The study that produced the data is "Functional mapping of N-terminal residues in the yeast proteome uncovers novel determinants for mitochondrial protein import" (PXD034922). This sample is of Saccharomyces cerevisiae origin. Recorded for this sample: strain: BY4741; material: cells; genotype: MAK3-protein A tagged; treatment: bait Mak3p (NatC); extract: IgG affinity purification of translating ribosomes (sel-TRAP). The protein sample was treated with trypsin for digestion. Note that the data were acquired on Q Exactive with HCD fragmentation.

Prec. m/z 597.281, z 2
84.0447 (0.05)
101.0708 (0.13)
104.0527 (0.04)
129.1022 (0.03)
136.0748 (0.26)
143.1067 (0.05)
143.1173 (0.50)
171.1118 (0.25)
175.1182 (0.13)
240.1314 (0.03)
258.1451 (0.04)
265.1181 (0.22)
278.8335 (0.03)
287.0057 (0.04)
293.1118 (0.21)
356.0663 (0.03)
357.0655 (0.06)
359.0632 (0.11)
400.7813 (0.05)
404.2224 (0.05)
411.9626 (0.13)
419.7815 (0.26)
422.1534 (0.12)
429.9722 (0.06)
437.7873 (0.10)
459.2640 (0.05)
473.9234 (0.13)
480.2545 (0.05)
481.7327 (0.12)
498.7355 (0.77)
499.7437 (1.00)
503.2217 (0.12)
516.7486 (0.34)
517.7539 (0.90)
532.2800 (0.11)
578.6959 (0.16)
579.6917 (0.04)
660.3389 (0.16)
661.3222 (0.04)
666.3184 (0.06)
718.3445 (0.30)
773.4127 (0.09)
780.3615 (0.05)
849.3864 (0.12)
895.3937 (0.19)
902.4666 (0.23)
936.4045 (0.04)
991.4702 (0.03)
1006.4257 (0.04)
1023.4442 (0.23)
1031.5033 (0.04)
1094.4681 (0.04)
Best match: VASSMGSDIGNR [99%]
Modified residues: none | Protein match: RNA-binding protein NAB6 (NAB6, Q03735) | Location: 642-653 | Organism: Saccharomyces cerevisiae | Neutral mass: 1192.547 Da | Residues whose order the peaks leave open: V1-A2, S7-D8, I9-N11
Fragment assignments: {"M immonium": 104.0527, "a(2)": 143.1173, "b(2)": 171.1118, "y(1)": 175.1182, "b(3)-18": 240.1314, "b(3)": 258.1451, "y(4)": 459.2640, "y(10)-18(2+)": 503.2217, "y(6)": 661.3222, "y(7)": 718.3445, "y(8)": 849.3864, "y(9)": 936.4045, "y(10)-17": 1006.4257, "y(10)": 1023.4442}
Likely co-fragmented peptide: YEELQQTAGR (2+, m/z 597.79): b(2) 293.1118, y(4) 404.2224, b(3) 422.1534, y(5) 532.2800, y(6) 660.3389, y(8) 902.4666, y(9) 1031.5033